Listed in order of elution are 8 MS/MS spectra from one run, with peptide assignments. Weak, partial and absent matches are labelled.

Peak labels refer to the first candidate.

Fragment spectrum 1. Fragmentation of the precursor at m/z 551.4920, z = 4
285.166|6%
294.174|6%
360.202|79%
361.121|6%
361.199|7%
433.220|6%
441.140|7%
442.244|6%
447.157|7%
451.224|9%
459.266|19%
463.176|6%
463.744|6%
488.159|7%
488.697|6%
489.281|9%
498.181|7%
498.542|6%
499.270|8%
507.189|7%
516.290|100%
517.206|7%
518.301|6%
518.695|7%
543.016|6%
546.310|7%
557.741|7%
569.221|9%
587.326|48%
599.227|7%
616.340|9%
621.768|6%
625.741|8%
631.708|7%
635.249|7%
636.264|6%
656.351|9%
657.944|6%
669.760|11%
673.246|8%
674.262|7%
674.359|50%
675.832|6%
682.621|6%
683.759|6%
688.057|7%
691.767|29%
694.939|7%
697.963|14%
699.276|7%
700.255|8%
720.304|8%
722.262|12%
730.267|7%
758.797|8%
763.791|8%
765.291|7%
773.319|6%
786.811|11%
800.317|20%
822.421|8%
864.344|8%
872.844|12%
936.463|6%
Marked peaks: y3 +ANR (360.202); y4 +V (459.266); y5 +G (516.290); y6 +A (587.326); y7 +S (674.359); y9 +DF (936.463); b12 2+ (691.767); b13 2+ +F (765.291); b16 2+ +SAG (872.844); y4-NH3 (442.244); y5-NH3 (499.270); y7-H2O (656.351); b11-NH3 2+ (625.741); b16-NH3 2+ (864.344)
Possible peptides: {"LTGFHETSNINDFSAGVANR with an iron(III) ion in place of three protons (+52.911 Da); the site is not settled": "possible"}

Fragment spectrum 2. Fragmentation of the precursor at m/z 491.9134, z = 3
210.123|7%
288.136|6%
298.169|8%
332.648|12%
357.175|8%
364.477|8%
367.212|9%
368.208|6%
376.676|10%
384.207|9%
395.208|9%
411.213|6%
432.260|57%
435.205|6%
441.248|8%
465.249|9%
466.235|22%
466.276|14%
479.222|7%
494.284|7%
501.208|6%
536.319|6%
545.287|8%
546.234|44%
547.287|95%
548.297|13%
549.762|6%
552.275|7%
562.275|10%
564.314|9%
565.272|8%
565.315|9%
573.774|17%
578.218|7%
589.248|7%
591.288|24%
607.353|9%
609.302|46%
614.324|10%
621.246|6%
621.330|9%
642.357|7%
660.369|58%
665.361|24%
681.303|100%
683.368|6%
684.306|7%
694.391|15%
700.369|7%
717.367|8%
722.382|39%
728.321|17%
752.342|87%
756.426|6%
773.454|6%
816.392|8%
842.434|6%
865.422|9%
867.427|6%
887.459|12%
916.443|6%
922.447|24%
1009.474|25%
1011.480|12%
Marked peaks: y3 +MER (435.205); y5 +YT[-18.0106] (681.303); y6 +A (752.342); y6 2+ (376.676); y7 +L (865.422); y8 +G (922.447); y9 +S (1009.474); y10 2+ +H (573.774); b4 (465.249); b5 +S (552.275); b6 +G (609.302); b7 +L (722.382); y4-NH3 (501.208); b6-H2O (591.288); a7 (694.391); internal-HSGL (395.208)
Possible peptides: {"DIVHSGLAYT[-18.0106]MER": "probable"}
Mass error: +6.9 ppm
Explained intensity: 40%
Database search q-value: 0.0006
Protein: Glutamate dehydrogenase 1, mitochondrial (GLUD1, P00367)
Order taken from the database: D1-V3, Y9-T10, M11-R13

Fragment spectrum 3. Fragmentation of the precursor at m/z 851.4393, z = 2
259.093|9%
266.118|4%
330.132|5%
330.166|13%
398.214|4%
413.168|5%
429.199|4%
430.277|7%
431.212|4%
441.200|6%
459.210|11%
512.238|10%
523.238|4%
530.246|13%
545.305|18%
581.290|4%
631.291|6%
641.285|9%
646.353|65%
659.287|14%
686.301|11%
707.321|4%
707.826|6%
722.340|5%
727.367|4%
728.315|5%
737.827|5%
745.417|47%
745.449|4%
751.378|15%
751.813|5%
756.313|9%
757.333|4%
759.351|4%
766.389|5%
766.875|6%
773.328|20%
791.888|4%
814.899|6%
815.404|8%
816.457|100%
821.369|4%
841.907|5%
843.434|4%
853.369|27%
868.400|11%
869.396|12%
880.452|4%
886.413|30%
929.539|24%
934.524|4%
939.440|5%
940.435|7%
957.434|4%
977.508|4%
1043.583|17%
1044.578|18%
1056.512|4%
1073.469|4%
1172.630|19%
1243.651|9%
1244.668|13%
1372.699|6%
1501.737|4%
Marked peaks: y4 (430.277); y5 +S[+27.9949] (545.305); y6 +T (646.353); y7 +V (745.417); y8 +A (816.457); y9 +I (929.539); y10 +N (1043.583); y11 +E (1172.630); y12 +A (1243.651); y13 +E (1372.699); y14 +E (1501.737); y14 2+ (751.378); b3 +TVE (330.166); b4 +E (459.210); b5 +A (530.246); b6 +E (659.287); b7 +N (773.328); b8 +I (886.413); b10 +AV (1056.512); b4-H2O (441.200); b5-H2O (512.238); b6-H2O (641.285); b7-NH3 (756.313); b8-H2O (868.400); b8-NH3 (869.396); b9-H2O (939.440); b9-NH3 (940.435); a4 (431.212); a6 (631.291); internal-EE (259.093); internal-EEA (330.132); internal-VEEA (429.199); y10 iso1 (1044.578)
Possible peptides: {"TVEEAENIAVTS[+27.9949]GVVR": "probable"}
Mass error: +3.5 ppm
Explained intensity: 76%
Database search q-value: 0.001
Protein: Gamma-synuclein (SNCG, O76070)
Order taken from the database: T1-V2, G13-R16

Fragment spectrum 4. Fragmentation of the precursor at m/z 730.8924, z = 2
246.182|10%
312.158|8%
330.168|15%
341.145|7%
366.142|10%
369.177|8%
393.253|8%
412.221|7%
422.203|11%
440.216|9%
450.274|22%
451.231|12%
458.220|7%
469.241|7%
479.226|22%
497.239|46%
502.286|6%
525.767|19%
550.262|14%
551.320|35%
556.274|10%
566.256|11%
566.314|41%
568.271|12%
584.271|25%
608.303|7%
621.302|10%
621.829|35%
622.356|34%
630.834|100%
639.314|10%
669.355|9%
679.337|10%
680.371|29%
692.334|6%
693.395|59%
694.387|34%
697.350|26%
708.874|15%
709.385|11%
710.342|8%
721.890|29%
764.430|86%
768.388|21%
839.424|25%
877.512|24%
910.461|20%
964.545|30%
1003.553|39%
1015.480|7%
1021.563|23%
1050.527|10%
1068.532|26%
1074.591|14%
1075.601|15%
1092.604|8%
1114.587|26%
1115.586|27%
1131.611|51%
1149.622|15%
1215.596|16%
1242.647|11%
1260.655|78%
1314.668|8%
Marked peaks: y2 +VK (246.182); y3 +F (393.253); y4 +G (450.274); y5 +T (551.320); y6 +A (622.356); y7 +A (693.395); y8 +A (764.430); y9 +I (877.512); y10 +S (964.545); y11 +G (1021.563); y12 +A (1092.604); y13 +G (1149.622); y14 +E[-18.0106] (1260.655); y14 2+ (630.834); y15 2+ +V (680.371); b3 +TVE[-18.0106] (312.158); b4 +G (369.177); b5 +A (440.216); b6 +G (497.239); b7 +S (584.271); b8 +I (697.350); b9 +A (768.388); b10 +A (839.424); b11 +A (910.461); b13 +TG (1068.532); b14 +F (1215.596); b15 +V (1314.668); y11-H2O (1003.553); y11-H2O 2+ (502.286); y12-H2O (1074.591); y13-H2O (1131.611); y13-H2O 2+ (566.314); y14-H2O (1242.647); y14-H2O 2+ (621.829); b5-H2O (422.203); b6-H2O (479.226); b7-H2O (566.256); b8-H2O (679.337); b13-H2O (1050.527); a5 (412.221); a6 (469.241); a7 (556.274); a8 (669.355); parent-H2O 2+ (721.890); y12-H2O iso1 (1075.601)
Possible peptides: {"TVE[-18.0106]GAGSIAAATGFVK": "possible"}

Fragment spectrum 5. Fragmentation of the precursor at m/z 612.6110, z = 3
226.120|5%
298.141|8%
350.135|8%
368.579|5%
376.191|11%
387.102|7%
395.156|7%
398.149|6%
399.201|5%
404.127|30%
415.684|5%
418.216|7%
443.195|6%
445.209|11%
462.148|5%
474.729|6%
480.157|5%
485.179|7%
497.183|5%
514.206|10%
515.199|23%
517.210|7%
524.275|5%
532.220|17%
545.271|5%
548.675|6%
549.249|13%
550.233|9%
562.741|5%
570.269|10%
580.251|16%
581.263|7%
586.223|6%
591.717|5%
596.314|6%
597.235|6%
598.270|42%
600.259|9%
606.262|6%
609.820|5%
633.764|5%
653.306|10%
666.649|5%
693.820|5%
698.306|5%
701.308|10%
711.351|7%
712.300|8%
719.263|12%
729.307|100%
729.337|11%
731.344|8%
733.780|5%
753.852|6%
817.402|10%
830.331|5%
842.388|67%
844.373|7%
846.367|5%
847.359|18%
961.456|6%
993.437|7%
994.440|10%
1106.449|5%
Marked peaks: y4 (532.220); y7 +DSI (847.359); y8 +F (994.440); b3 +MHE (398.149); b4 +S (485.179); b5 +L (598.270); b6 +M (729.307); b7 +L (842.388); y2-H2O (226.120); y4-H2O (514.206); y4-NH3 (515.199); y7-NH3 (830.331); y14-NH3 2+ (844.373); b5-H2O (580.251); a5 (570.269); a6 (701.308); internal-FDS (350.135)
Possible peptides: {"MHESLMLFDSIC[+71.0371]NN[-17.0265]K": "possible", "MHESLMLFDSIC[+71.0371]N[-17.0265]NK": "unlikely"}
The peaks do not settle the modification site.

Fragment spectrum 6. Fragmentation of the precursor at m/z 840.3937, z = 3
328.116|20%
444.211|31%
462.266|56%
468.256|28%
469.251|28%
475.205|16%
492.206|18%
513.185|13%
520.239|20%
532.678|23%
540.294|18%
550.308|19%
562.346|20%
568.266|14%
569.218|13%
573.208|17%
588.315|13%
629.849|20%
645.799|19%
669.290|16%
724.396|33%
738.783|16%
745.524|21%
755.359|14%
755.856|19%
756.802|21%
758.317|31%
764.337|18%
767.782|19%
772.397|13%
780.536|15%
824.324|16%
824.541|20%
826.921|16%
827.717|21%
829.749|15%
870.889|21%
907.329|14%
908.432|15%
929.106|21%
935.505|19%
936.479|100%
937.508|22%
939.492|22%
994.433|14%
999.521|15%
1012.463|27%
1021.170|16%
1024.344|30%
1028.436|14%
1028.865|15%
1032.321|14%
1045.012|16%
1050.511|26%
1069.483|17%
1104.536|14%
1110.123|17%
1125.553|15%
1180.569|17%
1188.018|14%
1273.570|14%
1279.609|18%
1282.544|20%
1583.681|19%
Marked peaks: y4 (462.266); y6 +YV (724.396); y8 +PN (935.505); y8 2+ (468.256); y9 +D (1050.511); b4 (444.211); b9 (1012.463); b10 +G (1069.483); b9-H2O (994.433)
Possible peptides: {"TDLNPDN[+0.9840]LQGGDDLDPNYVLSSR": "possible", "TDLNPDNLQ[+0.9840]GGDDLDPNYVLSSR": "unlikely", "TDLNPDNLQGGDDLDPN[+0.9840]YVLSSR": "unlikely"}
The peaks do not settle the modification site.

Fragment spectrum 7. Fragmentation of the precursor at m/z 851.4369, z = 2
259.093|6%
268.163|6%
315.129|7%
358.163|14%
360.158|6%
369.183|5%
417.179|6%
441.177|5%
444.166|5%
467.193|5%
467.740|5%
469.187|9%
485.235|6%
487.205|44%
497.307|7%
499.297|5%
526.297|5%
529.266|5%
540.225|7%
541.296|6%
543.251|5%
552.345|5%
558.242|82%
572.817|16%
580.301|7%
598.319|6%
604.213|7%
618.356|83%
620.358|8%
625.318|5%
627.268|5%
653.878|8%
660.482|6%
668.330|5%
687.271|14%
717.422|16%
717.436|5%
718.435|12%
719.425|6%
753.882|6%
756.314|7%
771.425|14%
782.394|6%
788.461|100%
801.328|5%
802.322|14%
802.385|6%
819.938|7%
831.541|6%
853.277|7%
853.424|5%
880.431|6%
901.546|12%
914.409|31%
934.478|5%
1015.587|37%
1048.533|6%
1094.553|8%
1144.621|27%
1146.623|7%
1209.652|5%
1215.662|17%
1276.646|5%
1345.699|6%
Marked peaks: y6 (618.356); y7 +V (717.422); y8 +A (788.461); y9 +I (901.546); y10 +N (1015.587); y11 +E (1144.621); y11 2+ (572.817); y12 +A (1215.662); b3 +[+27.9949]-TVE (358.163); b4 +E (487.205); b5 +A (558.242); b6 +E (687.271); b7 +N (801.328); b8 +I (914.409); y5-H2O (499.297); y8-NH3 (771.425); b4-H2O (469.187); b5-H2O (540.225); internal-EE (259.093); internal-AEN (315.129)
Possible peptides: {"[+27.9949]-TVEEAENIAVTSGVVR": "probable"}
Mass error: +0.7 ppm
Explained intensity: 66%
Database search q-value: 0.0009
Protein: Gamma-synuclein (SNCG, O76070)
Order taken from the database: T1-E3, T11-R16

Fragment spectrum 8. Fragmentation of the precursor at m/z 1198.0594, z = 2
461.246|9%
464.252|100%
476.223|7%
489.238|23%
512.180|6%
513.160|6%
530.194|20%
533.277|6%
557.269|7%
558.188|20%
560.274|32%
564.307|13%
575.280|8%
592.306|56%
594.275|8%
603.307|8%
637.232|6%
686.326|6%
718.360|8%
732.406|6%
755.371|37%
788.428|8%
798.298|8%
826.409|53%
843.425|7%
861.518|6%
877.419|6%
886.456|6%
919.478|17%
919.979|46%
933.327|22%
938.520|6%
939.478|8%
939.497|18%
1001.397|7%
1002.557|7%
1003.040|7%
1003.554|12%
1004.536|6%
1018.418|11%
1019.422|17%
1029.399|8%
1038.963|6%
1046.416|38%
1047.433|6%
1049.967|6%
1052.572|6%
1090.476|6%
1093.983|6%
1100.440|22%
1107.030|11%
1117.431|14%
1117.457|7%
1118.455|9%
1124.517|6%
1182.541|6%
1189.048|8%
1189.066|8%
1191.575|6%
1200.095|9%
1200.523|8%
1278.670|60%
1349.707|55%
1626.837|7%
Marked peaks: y4 (464.252); y5 +Q (592.306); y6 +Y (755.371); y7 +A (826.409); y8 +I (939.497); y9 +I (1052.572); y11 +PE (1278.670); y12 +A (1349.707); y16 2+ (919.478); b5 (558.188); b8 +PDY (933.327); b9 +I (1046.416); b10 +A (1117.457); y5-NH3 (575.280); b6-H2O (637.232); a5 (530.194); a9 (1018.418); parent-H2O 2+ (1189.048); internal-PDYIA (560.274); b10 iso1 (1118.455)
Possible peptides: {"TFC[+47.9847]GTPDYIAPEIIAYQPYGK": "probable"}
Mass error: -2.0 ppm
Explained intensity: 59%
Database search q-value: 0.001
Order taken from the database: T1-T5, P6-Y8, P11-E12, P18-K21

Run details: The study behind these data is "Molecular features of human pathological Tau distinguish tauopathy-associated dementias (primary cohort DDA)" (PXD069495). Material from Homo sapiens was analysed. Conditions of this sample: material: cerebral cortex; clinical group: chronic traumatic encephalopathy; extract: sarkosyl-insoluble fraction. The proteins were cleaved with trypsin. For these measurements the instrument was timsTOF Pro.